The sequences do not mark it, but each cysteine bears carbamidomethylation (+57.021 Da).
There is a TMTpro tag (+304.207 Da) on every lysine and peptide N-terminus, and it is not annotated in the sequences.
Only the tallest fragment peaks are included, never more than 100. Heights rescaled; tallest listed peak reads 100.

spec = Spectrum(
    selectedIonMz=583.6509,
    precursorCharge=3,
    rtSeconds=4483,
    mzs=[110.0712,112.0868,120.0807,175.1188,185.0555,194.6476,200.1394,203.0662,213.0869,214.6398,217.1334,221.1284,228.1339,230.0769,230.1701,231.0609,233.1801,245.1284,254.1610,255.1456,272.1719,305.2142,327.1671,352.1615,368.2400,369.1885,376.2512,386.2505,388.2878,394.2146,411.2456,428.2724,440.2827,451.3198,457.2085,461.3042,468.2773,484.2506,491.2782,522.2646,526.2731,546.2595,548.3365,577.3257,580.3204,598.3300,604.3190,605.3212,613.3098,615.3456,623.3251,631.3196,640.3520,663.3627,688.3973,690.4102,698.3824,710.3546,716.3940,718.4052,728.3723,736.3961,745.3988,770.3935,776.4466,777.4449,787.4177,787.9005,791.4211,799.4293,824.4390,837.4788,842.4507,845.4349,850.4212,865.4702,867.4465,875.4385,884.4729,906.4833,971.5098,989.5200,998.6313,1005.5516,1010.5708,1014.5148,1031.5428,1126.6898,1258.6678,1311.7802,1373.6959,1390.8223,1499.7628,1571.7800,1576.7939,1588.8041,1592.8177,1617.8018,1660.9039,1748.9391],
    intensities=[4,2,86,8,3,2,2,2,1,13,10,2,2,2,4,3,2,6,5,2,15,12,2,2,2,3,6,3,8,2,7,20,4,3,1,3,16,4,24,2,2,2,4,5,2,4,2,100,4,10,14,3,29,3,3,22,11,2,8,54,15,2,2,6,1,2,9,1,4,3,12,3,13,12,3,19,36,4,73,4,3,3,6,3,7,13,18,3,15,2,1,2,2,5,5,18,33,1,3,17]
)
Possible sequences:
- ADNIFPFPDRPR | 0.99
Calculated monoisotopic mass: 1747.9330 Da
Precursor mass error: -1.2 ppm
Intensity explained: 69%
Bond coverage: 10 of 11
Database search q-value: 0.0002
Protein: Cytoplasmic polyadenylation element binding protein 4 (Cpeb4, A0A0G2K3Y6)
Protein positions: 368-379
Species: Rattus norvegicus
Neutral mass: 1747.931 Da
What each peak is:
112.0868,Imm-R-NH3
120.0807,Imm-F
175.1188,y1
200.1394,int(NI-CO)
213.0869,int(PD)
214.6398,y3^2+
217.1334,int(FP-CO)
228.1339,int(NI)
230.0769,int(DN)
245.1284,int(FP)
254.1610,y2-H2O
255.1456,y2-NH3
272.1719,y2
305.2142,tag ion
369.1885,int(PDR)
376.2512,b1
394.2146,y6^2+
411.2456,y3-NH3
428.2724,y3
457.2085,int(PFPD)
491.2782,b2
526.2731,y4-NH3
577.3257,a3
605.3212,b3
613.3098,int(PFPDR)
623.3251,y5-NH3
640.3520,y5
690.4102,a4
718.4052,b4
770.3935,y6-NH3
787.4177,y6
837.4788,a5
865.4702,b5
867.4465,y7-NH3
884.4729,y7
1014.5148,y8-NH3
1031.5428,y8
1258.6678,y10
1373.6959,y11
1748.9391,precursor

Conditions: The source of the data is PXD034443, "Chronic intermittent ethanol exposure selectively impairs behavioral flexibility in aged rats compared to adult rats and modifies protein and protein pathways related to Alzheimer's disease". Taxon: Rattus norvegicus. Sample details: material: hippocampus; time: young adult (8 weeks old at start); tmt mix: ethanol gavage and water gavage rats; fraction: 7. The digesting enzyme was trypsin. Instrument for these spectra: Q Exactive HF.